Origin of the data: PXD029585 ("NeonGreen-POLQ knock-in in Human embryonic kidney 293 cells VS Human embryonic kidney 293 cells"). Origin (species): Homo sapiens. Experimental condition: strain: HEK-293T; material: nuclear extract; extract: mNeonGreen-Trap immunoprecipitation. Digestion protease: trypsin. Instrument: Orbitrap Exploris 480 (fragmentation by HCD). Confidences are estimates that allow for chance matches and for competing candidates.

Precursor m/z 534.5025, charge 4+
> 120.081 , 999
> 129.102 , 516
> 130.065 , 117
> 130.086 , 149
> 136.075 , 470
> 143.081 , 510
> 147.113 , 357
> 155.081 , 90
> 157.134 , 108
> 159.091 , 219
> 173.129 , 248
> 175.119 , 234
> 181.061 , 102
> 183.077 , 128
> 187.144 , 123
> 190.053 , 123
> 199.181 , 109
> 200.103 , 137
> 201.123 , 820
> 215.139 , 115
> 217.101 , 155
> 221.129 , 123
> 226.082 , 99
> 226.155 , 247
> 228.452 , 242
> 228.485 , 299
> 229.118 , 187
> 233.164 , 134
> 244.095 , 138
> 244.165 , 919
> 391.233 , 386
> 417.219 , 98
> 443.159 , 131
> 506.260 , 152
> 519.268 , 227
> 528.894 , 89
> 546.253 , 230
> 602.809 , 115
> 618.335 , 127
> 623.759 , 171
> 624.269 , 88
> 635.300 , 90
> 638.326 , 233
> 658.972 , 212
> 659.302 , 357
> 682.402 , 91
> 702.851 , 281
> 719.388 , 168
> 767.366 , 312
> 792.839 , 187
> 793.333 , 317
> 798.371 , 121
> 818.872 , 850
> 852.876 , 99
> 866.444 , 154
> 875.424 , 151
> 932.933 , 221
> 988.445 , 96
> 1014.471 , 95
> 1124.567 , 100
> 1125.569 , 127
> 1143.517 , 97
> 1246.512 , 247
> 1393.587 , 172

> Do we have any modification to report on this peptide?
Nope.

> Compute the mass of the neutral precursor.
From (m/z − 1.00728) × 4 we get 2133.981 Da.

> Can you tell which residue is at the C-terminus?
Lysine (K)

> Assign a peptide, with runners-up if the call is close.
AAQDLCEEALRHYEDFPK (confident)

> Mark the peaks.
{"y(1)": 147.113, "y(2)": 244.165, "y(3)": 391.233, "y(4)": 506.260, "y(5)": 635.300, "y(6)": 798.371, "y(9)(2+)": 602.809, "y(10)(2+)": 638.326, "y(11)(2+)": 702.851, "y(12)(2+)": 767.366, "y(13)(2+)": 818.872, "y(13)(3+)": 546.253, "y(14)(2+)": 875.424, "y(15)(2+)": 932.933, "b(2)": 143.081, "y(1)-H2O": 129.102, "y(1)-NH3": 130.086, "y(2)-H2O": 226.155, "y(16)-NH3(2+)": 988.445, "int. AQ": 200.103, "int. DL-CO": 201.123, "int. LC": 217.101, "int. DL": 229.118, "imm. F": 120.081, "imm. Y": 136.075}

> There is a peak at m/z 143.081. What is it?
Ion: b(2). m/z: 143.081. Corresponds to the first 2 residues (AA), charge 1+.

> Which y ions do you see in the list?
y1, y2, y3, y4, y5, y6, y9, y10, y11, y12, y13, y14 and y15.

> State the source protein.
Pre-mRNA-processing factor 6 (PRPF6, O94906), residues 693 to 710.

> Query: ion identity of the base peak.
At m/z 120.081 the ion is imm. F, which denotes the immonium ion of phenylalanine.